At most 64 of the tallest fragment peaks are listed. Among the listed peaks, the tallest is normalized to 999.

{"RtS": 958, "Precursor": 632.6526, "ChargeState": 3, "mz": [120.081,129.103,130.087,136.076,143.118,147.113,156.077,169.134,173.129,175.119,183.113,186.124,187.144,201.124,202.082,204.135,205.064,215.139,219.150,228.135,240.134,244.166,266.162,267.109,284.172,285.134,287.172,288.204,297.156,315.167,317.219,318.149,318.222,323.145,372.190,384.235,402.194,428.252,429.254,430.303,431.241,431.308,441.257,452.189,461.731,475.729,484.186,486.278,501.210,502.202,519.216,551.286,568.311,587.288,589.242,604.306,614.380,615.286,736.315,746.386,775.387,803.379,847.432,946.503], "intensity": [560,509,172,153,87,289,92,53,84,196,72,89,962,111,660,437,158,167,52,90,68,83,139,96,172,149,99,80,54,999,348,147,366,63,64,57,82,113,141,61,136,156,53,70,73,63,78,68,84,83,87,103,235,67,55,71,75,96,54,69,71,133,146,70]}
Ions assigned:
immonium F	120.08
y1-18	129.10
y1-17	130.09
y1	147.11
a2	187.14
b2	215.14
y2-18	266.16
y2	284.17
internal NAH	323.15
b7^2	402.19
y3	431.24
internal NAHE	452.19
b8^2	475.73
y6	746.39
y13-18^2	775.39
b7	803.38
y7	847.43
y8	946.50
Proposed sequence: TLNAHEHFVTSLDFHK
Estimated confidence: almost certain, 99%
Close rivals: nothing close
Monoisotopic mass: 1894.9326 Da; Precursor mass error: +1.8 ppm; Share of listed intensity explained: 37%; Bonds covered: 8 of 15; Protein's organism: Homo sapiens; Measured neutral mass: 1894.936 Da

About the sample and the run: The sample under study is from Homo sapiens. Digestion enzyme: trypsin. Fragment spectra were generated by HCD and measured on Q Exactive Plus.